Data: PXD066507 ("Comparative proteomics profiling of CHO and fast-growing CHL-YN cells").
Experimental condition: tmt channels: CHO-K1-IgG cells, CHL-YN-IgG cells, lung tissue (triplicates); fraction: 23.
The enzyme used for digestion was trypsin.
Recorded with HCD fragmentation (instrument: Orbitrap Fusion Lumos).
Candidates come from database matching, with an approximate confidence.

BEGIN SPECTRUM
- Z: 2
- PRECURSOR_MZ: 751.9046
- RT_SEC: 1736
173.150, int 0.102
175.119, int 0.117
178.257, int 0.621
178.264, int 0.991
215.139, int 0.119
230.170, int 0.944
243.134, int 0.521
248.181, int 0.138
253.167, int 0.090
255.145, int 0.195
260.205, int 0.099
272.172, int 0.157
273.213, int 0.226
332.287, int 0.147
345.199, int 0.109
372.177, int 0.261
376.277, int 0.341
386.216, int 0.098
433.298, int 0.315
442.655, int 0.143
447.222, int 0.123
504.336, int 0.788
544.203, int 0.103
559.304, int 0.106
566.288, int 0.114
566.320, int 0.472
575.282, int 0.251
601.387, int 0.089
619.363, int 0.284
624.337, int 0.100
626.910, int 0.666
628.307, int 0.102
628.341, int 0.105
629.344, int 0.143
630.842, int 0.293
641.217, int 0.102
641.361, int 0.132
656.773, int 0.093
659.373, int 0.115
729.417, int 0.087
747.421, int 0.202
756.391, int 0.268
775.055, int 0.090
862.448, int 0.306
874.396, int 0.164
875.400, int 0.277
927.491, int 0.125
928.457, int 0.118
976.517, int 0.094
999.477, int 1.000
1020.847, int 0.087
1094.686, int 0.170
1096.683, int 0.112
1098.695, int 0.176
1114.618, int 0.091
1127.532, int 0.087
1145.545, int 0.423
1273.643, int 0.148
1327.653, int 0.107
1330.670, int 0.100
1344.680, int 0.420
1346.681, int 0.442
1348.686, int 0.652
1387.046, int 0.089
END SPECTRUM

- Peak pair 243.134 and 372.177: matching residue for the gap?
  A residue mass of 129.043, that of glutamate (E), matches the observed gap of 129.043.

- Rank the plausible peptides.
    LEELRDQDAGK[+229.1629] | 99%

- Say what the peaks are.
  215.139 a2, 230.170 cleaved tag, 243.134 b2, 372.177 b3, 376.277 y1, 433.298 y2, 504.336 y3, 566.320 y8++, 619.363 y4, 624.337 b5-NH3, 630.842 y9++, 641.361 b5, 729.417 y5-H2O, 747.421 y5, 756.391 b6, 862.448 y6, 999.477 b8, 1127.532 b10

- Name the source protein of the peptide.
  Surfeit locus protein 6 (Surf6, A0A9J7GA44), residues 242 to 252.

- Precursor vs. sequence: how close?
  The theoretical value, m/z 751.9042, yields a relative error of +0.5 ppm.

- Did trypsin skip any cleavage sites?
  The enzyme failed to cut after R5, giving a count of 1.

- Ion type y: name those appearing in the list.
  y1, y2, y3, y4, y5, y6, y8 and y9.